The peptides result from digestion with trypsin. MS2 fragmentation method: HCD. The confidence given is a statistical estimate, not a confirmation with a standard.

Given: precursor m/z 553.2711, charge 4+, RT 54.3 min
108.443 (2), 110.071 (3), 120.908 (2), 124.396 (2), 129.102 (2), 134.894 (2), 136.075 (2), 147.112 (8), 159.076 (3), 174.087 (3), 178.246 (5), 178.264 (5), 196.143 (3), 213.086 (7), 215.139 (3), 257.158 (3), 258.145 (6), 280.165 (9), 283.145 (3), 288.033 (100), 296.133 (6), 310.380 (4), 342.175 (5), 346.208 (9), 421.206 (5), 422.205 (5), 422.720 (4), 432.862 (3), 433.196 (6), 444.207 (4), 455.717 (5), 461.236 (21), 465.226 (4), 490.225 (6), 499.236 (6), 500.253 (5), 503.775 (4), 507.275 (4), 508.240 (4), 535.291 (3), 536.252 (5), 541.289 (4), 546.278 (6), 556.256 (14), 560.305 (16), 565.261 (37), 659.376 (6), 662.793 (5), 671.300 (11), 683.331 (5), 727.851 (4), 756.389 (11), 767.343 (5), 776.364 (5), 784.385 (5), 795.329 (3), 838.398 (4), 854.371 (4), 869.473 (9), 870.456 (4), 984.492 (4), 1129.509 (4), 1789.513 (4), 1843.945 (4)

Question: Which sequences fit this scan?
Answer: SAHHIHSASSNPDIN(-17.03)VVDAQK, probable, 90%

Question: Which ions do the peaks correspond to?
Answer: 147.112 -> y1 | 346.208 -> y3 | 461.236 -> y4 | 560.305 -> y5 | 659.376 -> y6 | 756.389 -> y7 | 869.473 -> y8 | 984.492 -> y9 | 541.289 -> y10(2+) | 159.076 -> b2 | 296.133 -> b3 | 433.196 -> b4 | 546.278 -> b5 | 683.331 -> b6 | 342.175 -> b6(2+) | 421.206 -> b8(2+) | 508.240 -> b10(2+) | 1129.509 -> b11 | 565.261 -> b11(2+) | 671.300 -> b13(2+) | 727.851 -> b14(2+) | 776.364 -> b15(2+) | 129.102 -> y1-18 | 258.145 -> y2-17 | 444.207 -> y4-17 | 455.717 -> b9-18(2+) | 499.236 -> b10-18(2+) | 556.256 -> b11-18(2+) | 662.793 -> b13-17(2+) | 767.343 -> b15-18(2+) | 213.086 -> PD internal | 110.071 -> imm(H)